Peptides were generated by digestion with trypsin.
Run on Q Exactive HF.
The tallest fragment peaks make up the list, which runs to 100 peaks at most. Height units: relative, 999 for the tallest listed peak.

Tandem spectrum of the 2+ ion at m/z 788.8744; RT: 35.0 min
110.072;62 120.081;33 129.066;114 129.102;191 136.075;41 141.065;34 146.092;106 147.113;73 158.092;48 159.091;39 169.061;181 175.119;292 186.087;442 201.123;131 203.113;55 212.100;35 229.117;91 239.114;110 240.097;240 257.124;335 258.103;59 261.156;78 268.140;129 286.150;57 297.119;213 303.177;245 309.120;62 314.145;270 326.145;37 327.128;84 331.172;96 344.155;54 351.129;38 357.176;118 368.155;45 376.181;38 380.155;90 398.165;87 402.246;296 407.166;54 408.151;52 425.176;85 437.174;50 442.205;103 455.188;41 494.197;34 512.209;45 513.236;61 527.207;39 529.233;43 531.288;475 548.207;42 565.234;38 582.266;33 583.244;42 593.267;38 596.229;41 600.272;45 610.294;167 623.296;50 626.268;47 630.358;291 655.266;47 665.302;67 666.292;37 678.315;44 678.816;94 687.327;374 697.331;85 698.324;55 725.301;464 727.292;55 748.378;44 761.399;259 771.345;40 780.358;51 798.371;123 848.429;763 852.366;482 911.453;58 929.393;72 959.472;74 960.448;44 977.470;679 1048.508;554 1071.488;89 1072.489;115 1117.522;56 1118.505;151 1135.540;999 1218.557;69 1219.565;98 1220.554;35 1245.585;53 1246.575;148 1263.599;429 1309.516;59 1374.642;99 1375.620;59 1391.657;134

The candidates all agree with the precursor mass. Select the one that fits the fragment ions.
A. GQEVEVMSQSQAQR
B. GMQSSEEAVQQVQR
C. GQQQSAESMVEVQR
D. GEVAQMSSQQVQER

Pick C, GQQQSAESMVEVQR. Matches (b and y ions) = 5 for A, 3 for B, 17 for C and 4 for D.

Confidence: 99%
Annotated peaks: a2 = 158.092; b2-NH3 = 169.061; y1 = 175.119; b2 = 186.087; int(QQ) = 257.124; a3 = 286.150; b3-NH3 = 297.119; y2 = 303.177; b3 = 314.145; int(QQS-H2O) = 326.145; int(QQS) = 344.155; y3 = 402.246; b4-NH3 = 425.176; b4 = 442.205; b5-NH3 = 512.209; b5 = 529.233; y4 = 531.288; b6-H2O = 582.266; b6-NH3 = 583.244; b6 = 600.272; y11-H2O 2+ = 623.296; y5 = 630.358; y12-H2O 2+ = 687.327; y6 = 761.399; parent-NH3 2+ = 780.358; y7 = 848.429; y8-NH3 = 960.448; y8 = 977.470; y9 = 1048.508; y10-H2O = 1117.522; y10-NH3 = 1118.505; y10 = 1135.540; y11-H2O = 1245.585; y11-NH3 = 1246.575; y11 = 1263.599; y12-NH3 = 1374.642; y12 = 1391.657
Probably co-isolated: VEQFC[+57.0215]LTSPHDNK [z=2] - y1 = 147.113; b2 = 229.117; y2 = 261.156; b3 = 357.176; y3 = 376.181; y5 = 610.294; y7 = 798.371; y8 = 911.453; y9 = 1071.488; y10 = 1218.557